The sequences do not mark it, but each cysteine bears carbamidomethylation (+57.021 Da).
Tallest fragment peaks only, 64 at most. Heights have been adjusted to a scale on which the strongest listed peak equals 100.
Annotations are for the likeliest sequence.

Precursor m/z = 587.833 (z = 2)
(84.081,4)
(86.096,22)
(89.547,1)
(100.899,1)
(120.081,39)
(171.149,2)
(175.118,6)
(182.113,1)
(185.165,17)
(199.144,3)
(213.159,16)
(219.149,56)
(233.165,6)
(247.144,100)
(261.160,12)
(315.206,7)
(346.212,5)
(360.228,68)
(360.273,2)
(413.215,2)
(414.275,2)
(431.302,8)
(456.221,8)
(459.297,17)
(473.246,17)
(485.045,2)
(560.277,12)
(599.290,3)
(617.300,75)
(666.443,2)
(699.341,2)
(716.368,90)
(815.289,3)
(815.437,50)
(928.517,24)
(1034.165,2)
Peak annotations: y1 +R at 175.118, y5 at 473.246, y6 +S at 560.277, y7 +G at 617.300, y8 +V at 716.368, y9 +V at 815.437, y10 +L at 928.517, b2 +VF at 247.144, b3 +L at 360.228, b4 +V at 459.297, y5-NH3 at 456.221, y7-H2O at 599.290, y8-NH3 at 699.341, a2 at 219.149, a4 at 431.302, int VV-CO at 171.149, int LV-CO at 185.165, int VV at 199.144, int LV at 213.159, int FL-CO at 233.165, int FL at 261.160, imm(L/I) at 86.096, imm(F) at 120.081
Proposed peptide: VFLVVGSPGGSR
Estimated confidence: 0.99
Runners-up: nothing close
Modified residues: none
Theoretical neutral mass: 1173.6506 Da
Matched intensity: 95%
Bonds covered: 7 of 11
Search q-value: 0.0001
Neutral mass: 1173.651 Da

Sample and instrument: The study profiles the whole proteomes of 7 Helicobacter pylori strains by LC-MS/MS. It searches the data against a non-redundant tryptic peptide database built from 52 sequenced H. pylori genomes, so that strains without a sequenced genome can also be analysed. Strains are clustered by proteome profile and compared with genome-based clustering, and phosphorylation sites are identified. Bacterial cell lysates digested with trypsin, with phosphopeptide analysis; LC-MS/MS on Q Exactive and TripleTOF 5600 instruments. Experimental condition: organism: Helicobacter pylori. Peptides were generated by digestion with trypsin.